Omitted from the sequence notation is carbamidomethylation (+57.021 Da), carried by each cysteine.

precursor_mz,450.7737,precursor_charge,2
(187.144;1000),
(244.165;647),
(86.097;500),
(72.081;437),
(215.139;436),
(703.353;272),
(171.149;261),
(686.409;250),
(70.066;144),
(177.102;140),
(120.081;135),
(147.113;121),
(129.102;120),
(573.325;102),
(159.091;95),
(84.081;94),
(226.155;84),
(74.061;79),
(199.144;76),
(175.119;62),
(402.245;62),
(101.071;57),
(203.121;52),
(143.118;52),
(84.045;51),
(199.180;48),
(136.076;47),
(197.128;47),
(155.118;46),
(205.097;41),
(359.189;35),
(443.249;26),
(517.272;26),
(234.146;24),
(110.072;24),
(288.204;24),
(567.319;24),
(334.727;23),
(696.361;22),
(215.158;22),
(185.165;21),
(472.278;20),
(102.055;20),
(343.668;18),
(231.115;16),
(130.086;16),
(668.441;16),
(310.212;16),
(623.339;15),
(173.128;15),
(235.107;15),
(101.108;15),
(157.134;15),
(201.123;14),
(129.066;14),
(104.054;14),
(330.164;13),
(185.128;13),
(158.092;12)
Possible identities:
1) TLLTLDPK	firm
Modified residues: none
Precursor error: +0.1 ppm
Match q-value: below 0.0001
Protein: RS9, ribosomal protein 9 (RS9, B8C1H2)
Position in protein: 60-67
Observed mass: 899.533 Da
Order taken from the database: T1-L2
Peak assignments: 70.066 imm. P; 74.061 a1; 84.081 imm. K-NH3; 86.097 imm. L/I; 101.108 imm. K; 129.102 y1-H2O; 130.086 y1-NH3; 147.113 y1; 187.144 a2; 197.128 b2-H2O; 215.139 b2; 226.155 y2-H2O; 244.165 y2; 310.212 b3-H2O; 330.164 TLD internal; 359.189 y3; 443.249 LTLD internal; 472.278 y4; 573.325 y5; 686.409 y6

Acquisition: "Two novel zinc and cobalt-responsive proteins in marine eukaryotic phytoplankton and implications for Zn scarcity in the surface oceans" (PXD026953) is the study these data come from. The study asks how marine diatoms respond at the proteome level to scarce zinc and cobalt, and identifies two Zn/Co responsive proteins (ZCRP-A and ZCRP-B). In this dataset, Thalassiosira pseudonana cultures grown with added zinc (no cobalt) or with a range of added cobalt (no zinc) were analysed by label-free global proteomics. Protein cleavage by trypsin. The mass spectrometer was Q Exactive.